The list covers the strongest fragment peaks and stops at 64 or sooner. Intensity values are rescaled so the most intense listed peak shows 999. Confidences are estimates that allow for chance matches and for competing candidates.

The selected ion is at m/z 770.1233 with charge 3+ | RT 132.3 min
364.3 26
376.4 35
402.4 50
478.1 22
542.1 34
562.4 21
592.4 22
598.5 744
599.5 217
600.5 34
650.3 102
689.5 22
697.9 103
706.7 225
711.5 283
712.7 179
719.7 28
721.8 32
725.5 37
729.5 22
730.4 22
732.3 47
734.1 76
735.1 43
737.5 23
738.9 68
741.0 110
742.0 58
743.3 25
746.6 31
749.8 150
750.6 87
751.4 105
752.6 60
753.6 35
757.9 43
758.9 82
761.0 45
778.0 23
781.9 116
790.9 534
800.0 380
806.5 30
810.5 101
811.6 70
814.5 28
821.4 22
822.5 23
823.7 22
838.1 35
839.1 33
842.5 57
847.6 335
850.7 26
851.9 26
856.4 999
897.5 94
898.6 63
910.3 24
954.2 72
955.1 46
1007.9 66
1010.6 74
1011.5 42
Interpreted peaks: 402.4 [y3] | 598.5 [y5] | 711.5 [y6] | 810.5 [y7] | 897.5 [y8] | 650.3 [b9(2+)] | 706.7 [b10(2+)] | 749.8 [b11(2+)] | 856.4 [b13(2+)] | 741.0 [b11-H2O(2+)] | 697.9 [b10-NH3(2+) or b10-H2O(2+)] | 790.9 [b12-H2O(2+) or b12-NH3(2+)] | 898.6 [y8 M+1]
Interpretation: K(+229.16)LQNQLQTDLSVIPVINR (85%) or (+229.16)-KLQNQLQTDLSVIPVINR (10%)
Too few site-determining ions to place the modification firmly.
Formula: C99[13C]4H179N28[15N]O30
Theoretical neutral mass: 2307.3477 Da
Bond coverage: 6 of 17
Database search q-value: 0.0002
From protein: Aminopeptidase N (Anpep, P97449)
Residues: 640-657
Order taken from the database: K1-D9, P14-V15, I16-R18

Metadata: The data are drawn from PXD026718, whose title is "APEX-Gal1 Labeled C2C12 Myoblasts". The sample was obtained from Mus musculus. Conditions of this sample: strain: C2C12; material: myoblast cells; treatment: APEX-galectin-1 proximity labeling; extract: streptavidin enrichment of biotinylated proteins. Peptides were produced with trypsin as the protease. Spectra from Orbitrap Fusion, fragmentation method CID. Fragment m/z values are accurate only to about 0.5.